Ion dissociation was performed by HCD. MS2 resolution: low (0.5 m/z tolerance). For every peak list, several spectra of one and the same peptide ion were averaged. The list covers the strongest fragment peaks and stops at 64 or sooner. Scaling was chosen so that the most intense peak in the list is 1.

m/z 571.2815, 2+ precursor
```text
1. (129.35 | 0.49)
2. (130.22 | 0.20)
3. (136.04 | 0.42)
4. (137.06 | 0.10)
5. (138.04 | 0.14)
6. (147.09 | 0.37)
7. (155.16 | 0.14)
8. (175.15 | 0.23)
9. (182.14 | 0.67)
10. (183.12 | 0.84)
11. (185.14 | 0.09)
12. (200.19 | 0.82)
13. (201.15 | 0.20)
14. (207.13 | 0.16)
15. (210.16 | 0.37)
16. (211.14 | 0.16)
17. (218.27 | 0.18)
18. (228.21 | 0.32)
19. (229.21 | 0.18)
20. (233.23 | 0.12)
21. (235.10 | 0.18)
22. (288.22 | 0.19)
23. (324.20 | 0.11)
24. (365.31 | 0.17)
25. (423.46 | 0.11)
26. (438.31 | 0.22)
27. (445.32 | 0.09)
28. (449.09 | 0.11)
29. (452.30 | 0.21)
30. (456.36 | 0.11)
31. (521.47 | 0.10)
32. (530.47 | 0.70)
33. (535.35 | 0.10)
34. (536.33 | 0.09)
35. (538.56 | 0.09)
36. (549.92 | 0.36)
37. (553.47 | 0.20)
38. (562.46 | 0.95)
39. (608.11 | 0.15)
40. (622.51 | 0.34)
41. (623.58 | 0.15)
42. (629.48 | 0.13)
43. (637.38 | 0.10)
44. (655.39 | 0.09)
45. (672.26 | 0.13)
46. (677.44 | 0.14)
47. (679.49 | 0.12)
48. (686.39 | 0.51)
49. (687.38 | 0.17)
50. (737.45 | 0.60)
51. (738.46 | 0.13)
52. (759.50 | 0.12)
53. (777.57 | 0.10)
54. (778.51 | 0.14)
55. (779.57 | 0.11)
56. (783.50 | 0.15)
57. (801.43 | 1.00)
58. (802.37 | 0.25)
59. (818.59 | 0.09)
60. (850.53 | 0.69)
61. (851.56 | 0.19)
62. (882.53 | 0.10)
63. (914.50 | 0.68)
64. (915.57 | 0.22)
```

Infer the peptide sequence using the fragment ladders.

The 2+ precursor at m/z 571.2815 corresponds to a neutral mass of 1140.548 Da.

y series from the C-terminal end, starting value H2O + H+ (19.018):
y1 147.09: +128.07 = K/Q
y2 218.27: +71.18 = A
y3 365.31: +147.04 = F
y4 452.30: +86.99 = S
y 686.39: +234.09 = residues not identified by this step
y 801.43: +115.04 = D
y 914.50: +113.07 = L/I
Mass difference, last y ion to MH+: 227.06 = a mass that would fit A + R, or K/Q + V, or L/I + N

b ions: N-terminus first, starting mass one proton (1.007):
b2 228.21: +227.20 = a mass that would fit A + R, or K/Q + V, or L/I + N
b4 456.36: +228.15 = a mass that would fit D + L/I, or E + V, or M + P, or N + N

Result: [gap 227.20]LD[gap 234.09]SFA(K/Q), incomplete where a mass is shown. Each L may be isoleucine.

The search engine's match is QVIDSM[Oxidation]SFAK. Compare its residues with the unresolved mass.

227.20 = QV (calculated 227.127)
234.09 = SM[Oxidation] (calculated 234.067)
Total: 1140.549 Da calculated, 1140.548 Da from the precursor.

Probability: 0.99
Ions assigned:
ion	m/z
y1	147.09
a2	200.19
b2-H2O	210.16
y2	218.27
b2	228.21
b3-NH3	324.20
y3	365.31
b4-H2O	438.31
y4	452.30
b4	456.36
precursor-H2O^2	562.46
y6	686.39
y6 M+1	687.38
y7	801.43
y7 M+1	802.37
y8	914.50
y8 M+1	915.57